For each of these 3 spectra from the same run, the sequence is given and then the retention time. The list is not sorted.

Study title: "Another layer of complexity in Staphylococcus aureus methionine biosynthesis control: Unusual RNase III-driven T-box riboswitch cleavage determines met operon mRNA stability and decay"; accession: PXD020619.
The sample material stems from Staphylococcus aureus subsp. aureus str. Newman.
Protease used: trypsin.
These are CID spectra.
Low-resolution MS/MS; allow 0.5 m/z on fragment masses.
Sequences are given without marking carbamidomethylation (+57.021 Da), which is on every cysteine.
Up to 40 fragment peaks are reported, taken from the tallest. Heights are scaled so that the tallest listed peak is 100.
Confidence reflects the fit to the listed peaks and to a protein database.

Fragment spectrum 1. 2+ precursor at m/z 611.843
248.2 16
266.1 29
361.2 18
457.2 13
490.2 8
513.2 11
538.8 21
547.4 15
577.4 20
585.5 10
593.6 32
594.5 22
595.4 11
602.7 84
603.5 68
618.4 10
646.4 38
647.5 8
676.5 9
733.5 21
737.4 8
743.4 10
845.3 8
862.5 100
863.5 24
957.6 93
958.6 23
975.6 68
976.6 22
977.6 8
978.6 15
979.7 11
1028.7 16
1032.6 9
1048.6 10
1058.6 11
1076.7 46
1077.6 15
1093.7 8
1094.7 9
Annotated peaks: 248.2 y2 | 361.2 y3 | 490.2 y4 | 547.4 b4 | 577.4 y5 | 602.7 p-H2O++ | 618.4 a5 | 646.4 b5 | 647.5 b5 13C | 676.5 y6 | 733.5 b6 | 845.3 b7-NH3 | 862.5 b7 | 863.5 b7 13C | 957.6 b8-H2O | 958.6 b8-H2O 13C | 975.6 b8 | 976.6 b8 13C | 1048.6 y9-H2O or a9 | 1058.6 b9-H2O | 1076.7 b9 | 1077.6 b9 13C
Hits:
  RNYLVSELTK, confident
Recorded at 53.8 min

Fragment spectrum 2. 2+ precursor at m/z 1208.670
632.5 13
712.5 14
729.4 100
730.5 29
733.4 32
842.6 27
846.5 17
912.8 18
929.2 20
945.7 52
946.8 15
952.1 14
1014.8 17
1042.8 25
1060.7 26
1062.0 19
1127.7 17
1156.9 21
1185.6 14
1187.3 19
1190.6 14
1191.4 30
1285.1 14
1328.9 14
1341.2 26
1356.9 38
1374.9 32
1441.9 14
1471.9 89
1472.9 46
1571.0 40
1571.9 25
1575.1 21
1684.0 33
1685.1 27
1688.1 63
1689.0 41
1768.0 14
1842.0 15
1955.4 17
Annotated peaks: 632.5 y6 | 712.5 b7-NH3 | 729.4 b7 | 730.5 b7 13C | 733.4 y7 | 842.6 b8 | 846.5 y8 | 912.8 b9-NH3 or b18-H2O++ | 945.7 y9 | 946.8 y9 13C | 1014.8 a10 | 1042.8 b10 | 1060.7 y10 | 1156.9 b11 | 1328.9 a13 | 1356.9 b13 | 1374.9 y13 | 1471.9 b14 | 1472.9 b14 13C | 1571.0 b15 | 1571.9 b15 13C | 1575.1 y15 | 1684.0 b16 | 1685.1 b16 13C | 1688.1 y16 | 1689.0 y16 13C | 1768.0 b17-NH3 | 1842.0 b18
Hits:
  RVSGITDLSINSIDVLTGLDTVK, confident
Recorded at 136.3 min

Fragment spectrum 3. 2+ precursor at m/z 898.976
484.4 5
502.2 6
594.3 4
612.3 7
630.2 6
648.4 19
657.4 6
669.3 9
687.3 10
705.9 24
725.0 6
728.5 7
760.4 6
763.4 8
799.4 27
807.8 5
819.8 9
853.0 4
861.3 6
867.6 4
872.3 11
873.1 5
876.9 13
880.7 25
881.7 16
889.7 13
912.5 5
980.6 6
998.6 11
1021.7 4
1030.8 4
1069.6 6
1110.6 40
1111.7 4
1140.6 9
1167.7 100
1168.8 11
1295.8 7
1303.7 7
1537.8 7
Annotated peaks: 484.4 b5-H2O | 502.2 b5 | 612.3 b6-H2O | 630.2 b6 | 648.4 y12++ | 657.4 y5 | 669.3 b7-H2O | 687.3 b7 | 705.9 y13++ | 728.5 y6 | 763.4 y14++ | 799.4 y7 | 819.8 y15++ | 912.5 y8 | 980.6 b10-H2O | 998.6 b10 | 1069.6 b11 | 1110.6 y10 | 1111.7 y10 13C | 1140.6 b12 | 1167.7 y11 | 1168.8 y11 13C | 1295.8 y12 | 1303.7 b13 | 1537.8 b15
Hits:
  GTLDDKGPTIAAYYAIK, confident
Recorded at 85.6 min